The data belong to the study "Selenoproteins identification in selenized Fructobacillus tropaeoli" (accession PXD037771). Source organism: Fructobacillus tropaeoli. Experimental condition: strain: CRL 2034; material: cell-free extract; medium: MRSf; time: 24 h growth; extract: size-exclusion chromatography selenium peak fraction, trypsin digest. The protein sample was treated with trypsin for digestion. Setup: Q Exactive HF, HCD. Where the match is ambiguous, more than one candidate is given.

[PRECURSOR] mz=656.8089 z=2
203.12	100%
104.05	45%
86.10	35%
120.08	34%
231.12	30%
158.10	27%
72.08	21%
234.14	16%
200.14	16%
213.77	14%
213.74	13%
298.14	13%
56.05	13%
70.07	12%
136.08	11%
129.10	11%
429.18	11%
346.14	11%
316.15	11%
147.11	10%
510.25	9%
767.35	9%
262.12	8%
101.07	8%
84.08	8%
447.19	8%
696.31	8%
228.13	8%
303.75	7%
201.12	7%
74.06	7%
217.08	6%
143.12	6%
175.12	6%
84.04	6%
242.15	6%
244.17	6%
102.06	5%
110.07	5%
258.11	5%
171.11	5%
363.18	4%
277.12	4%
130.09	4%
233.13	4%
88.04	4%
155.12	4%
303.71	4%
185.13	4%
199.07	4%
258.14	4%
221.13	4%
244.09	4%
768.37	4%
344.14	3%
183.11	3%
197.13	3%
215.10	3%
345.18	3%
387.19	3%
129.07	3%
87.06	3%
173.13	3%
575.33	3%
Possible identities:
#1 MVDTVAGEFESK | 99%
Modifications: none
Molecular formula: C56H89N13O21S
Precursor error: +1.2 ppm
Taxon: Fructobacillus tropaeoli
Observed mass: 1311.603 Da
Order taken from the database: M1-V2, G7-E8
Assignments:
* 203.12 = a2
* 104.05 = immonium M
* 120.08 = immonium F
* 231.12 = b2
* 72.08 = immonium V
* 234.14 = y2
* 298.14 = internal VDT-H2O
* 129.10 = y1-H2O
* 429.18 = b4-H2O
* 346.14 = b3
* 316.15 = internal VDT
* 147.11 = y1
* 510.25 = y4
* 767.35 = y7
* 101.07 = internal AG-CO
* 84.08 = immonium K-NH3
* 447.19 = b4
* 696.31 = y6
* 228.13 = internal VAG
* 201.12 = internal TV
* 74.06 = immonium T
* 217.08 = internal DT
* 143.12 = internal VA-CO
* 84.04 = immonium E-H2O
* 102.06 = immonium E
* 258.11 = internal AGE
* 171.11 = internal VA
* 363.18 = y3
* 277.12 = internal EF
* 130.09 = y1-NH3
* 88.04 = immonium D
* 199.07 = internal DT-H2O
* 183.11 = internal TV-H2O
* 215.10 = internal VD
* 345.18 = y3-H2O
* 129.07 = internal AG
* 173.13 = internal TV-CO